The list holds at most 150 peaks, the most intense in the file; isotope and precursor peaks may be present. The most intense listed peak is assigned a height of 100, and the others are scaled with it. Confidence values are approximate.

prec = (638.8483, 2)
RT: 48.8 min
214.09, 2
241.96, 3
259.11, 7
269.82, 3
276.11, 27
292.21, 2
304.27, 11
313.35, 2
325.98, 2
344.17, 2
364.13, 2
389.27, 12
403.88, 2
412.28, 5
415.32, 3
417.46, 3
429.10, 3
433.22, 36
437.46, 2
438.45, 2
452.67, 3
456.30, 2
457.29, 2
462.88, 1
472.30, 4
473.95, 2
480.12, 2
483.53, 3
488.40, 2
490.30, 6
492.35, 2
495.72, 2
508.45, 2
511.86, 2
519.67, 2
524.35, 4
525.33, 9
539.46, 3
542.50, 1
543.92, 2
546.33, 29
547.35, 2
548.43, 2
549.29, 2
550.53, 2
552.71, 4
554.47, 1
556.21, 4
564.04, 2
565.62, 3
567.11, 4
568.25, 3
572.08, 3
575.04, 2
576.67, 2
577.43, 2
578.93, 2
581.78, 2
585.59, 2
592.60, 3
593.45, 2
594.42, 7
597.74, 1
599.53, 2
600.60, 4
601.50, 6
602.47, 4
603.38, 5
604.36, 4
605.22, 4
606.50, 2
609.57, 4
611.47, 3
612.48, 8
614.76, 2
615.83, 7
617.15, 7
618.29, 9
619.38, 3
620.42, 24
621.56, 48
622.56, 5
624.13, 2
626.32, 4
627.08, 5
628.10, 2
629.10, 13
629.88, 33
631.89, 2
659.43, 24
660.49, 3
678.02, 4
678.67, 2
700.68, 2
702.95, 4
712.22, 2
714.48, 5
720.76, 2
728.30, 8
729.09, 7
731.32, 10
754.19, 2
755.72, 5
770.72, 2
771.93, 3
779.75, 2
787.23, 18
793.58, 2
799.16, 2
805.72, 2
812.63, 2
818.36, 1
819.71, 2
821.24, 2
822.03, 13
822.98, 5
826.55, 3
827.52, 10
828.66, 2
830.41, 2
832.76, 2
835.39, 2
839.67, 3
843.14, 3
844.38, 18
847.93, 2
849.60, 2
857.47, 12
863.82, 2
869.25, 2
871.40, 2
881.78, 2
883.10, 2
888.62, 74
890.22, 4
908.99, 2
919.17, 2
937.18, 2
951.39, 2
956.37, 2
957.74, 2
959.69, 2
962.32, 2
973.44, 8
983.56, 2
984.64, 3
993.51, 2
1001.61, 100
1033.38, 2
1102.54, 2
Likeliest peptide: FQITQLIEER
Confidence: near certain, 99%
Lower-ranked matches: none
Mods: none
Chemical formula: C57H93N15O18
Precursor error: -0.2 ppm
Share of listed intensity explained: 50%
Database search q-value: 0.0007
Protein match: Peptide hydrolase (HYQ45_011599, A0A8I2ZFK3)
Protein positions: 235-244
Organism: Verticillium longisporum
Observed mass: 1275.682 Da
Order not shown by the fragments: F1-Q2, E9-R10
Annotated peaks:
mz,ion
304.27,y2
433.22,y3
546.33,y4
659.43,y5
787.23,y6
888.62,y7
1001.61,y8
276.11,b2
389.27,b3
490.30,b4
618.29,b5
731.32,b6
844.38,b7
973.44,b8
259.11,b2-NH3
472.30,b4-H2O
714.48,b6-NH3
826.55,b7-H2O
827.52,b7-NH3
629.88,parent-H2O++
547.35,y4 M+1
619.38,b5 M+1
660.49,y5 M+1
828.66,b7-NH3 M+1

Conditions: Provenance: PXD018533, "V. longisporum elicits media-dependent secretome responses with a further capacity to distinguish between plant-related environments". The specimen is from Verticillium longisporum. The sample: strain: Vl43; material: culture supernatant (exoproteome); medium: simulated xylem medium; time: 4 days in test medium after 4 days pre-culture. Protein digestion was performed with trypsin. Run on LTQ Orbitrap Velos, fragmented with CID. Fragment tolerance: 0.5 m/z.